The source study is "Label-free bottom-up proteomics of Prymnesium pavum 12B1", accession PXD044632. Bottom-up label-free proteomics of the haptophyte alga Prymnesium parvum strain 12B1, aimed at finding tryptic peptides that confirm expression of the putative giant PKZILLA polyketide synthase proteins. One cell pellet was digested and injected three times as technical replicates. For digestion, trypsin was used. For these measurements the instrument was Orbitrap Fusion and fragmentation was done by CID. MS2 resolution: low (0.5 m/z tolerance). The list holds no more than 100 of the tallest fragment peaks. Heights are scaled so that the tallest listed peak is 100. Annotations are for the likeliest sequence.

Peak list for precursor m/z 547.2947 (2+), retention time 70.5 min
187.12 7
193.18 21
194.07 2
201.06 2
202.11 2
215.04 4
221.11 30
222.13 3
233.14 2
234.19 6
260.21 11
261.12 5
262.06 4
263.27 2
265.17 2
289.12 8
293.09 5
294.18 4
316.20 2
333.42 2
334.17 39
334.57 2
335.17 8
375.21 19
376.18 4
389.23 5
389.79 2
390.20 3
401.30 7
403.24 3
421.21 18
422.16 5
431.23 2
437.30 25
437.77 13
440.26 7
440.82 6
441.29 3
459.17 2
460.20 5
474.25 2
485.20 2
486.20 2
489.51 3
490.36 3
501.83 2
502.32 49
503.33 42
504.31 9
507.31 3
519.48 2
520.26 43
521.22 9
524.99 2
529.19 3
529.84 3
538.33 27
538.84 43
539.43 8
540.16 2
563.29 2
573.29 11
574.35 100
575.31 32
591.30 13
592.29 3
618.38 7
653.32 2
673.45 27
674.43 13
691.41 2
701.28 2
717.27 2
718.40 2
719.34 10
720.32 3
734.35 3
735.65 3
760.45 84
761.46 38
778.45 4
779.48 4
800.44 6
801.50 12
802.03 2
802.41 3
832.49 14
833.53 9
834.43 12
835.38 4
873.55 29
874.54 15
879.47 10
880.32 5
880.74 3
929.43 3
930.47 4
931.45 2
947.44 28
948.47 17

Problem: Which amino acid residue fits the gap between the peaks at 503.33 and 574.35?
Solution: Observed 71.02, residue mass 71.04, matched to alanine (A).

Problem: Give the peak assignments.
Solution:
193.18	a2
221.11	b2
260.21	y2
316.20	b3-H2O
334.17	b3
375.21	y3
376.18	y3 iso1
403.24	b4-H2O
421.21	b4
422.16	b4 iso1
437.30	y8++
502.32	b5-H2O
503.33	y4
504.31	y4 iso1
520.26	b5
521.22	b5 iso1
538.33	precursor-H2O++
573.29	b6-H2O
574.35	y5
575.31	y5 iso1
591.30	b6
592.29	b6 iso1
673.45	y6
674.43	y6 iso1
691.41	a7
719.34	b7
720.32	b7 iso1
760.45	y7
761.46	y7 iso1
834.43	b8
835.38	b8 iso1
873.55	y8
874.54	y8 iso1
929.43	b9-H2O
930.47	b9-NH3
931.45	b9-NH3 iso1
947.44	b9
948.47	b9 iso1

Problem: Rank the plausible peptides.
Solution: GYLSVAQDIK 0.99

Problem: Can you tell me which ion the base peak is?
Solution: m/z 574.35: y5, the last 5 residues (AQDIK), charge 1+.

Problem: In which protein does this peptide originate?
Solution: Uncharacterized protein (AB1Y20_013992, A0AB34IHB8), residues 138 to 147.